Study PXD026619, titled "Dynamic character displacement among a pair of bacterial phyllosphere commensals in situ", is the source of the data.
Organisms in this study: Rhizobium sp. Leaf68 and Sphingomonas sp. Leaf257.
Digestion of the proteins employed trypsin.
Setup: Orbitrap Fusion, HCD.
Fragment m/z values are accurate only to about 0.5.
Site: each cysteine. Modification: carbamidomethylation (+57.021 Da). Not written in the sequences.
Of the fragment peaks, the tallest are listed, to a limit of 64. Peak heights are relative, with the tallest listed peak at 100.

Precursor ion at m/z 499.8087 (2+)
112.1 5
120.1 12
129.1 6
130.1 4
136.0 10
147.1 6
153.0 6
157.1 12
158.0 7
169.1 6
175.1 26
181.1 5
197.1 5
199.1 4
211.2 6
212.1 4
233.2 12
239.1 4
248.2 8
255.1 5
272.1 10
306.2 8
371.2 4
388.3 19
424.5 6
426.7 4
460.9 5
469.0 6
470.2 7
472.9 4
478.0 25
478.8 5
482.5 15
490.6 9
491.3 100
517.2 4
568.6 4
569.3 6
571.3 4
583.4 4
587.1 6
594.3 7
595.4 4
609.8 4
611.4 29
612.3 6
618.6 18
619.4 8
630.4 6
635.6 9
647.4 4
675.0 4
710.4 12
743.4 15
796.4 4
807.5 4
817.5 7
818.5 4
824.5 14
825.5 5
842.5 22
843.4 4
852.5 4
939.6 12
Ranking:
- RVILEVNR - secure, 99%
Formula: C43H79N15O12
Calculated mass: 997.6033 Da
Precursor mass error: -0.4 ppm
Matched intensity: 39%
Cleavages seen: 7 of 7
Protein: Acetyl-CoA hydrolase (HKX05_14720, A0A147I9T6)
Protein positions: 163-170
Observed mass: 997.603 Da
Explained peaks: 129.1 is a1; 157.1 is y1-H2O; 175.1 is y1; 239.1 is b2-NH3; 272.1 is y2-NH3; 306.2 is b5²⁺; 371.2 is y3-NH3; 388.3 is y3; 482.5 is b4; 490.6 is precursor-H2O²⁺; 517.2 is y4; 583.4 is a5; 594.3 is b5-NH3; 595.4 is b5-NH3 13C; 611.4 is b5; 630.4 is y5; 710.4 is b6; 743.4 is y6; 807.5 is b7-NH3; 824.5 is b7; 842.5 is y7; 843.4 is y7 13C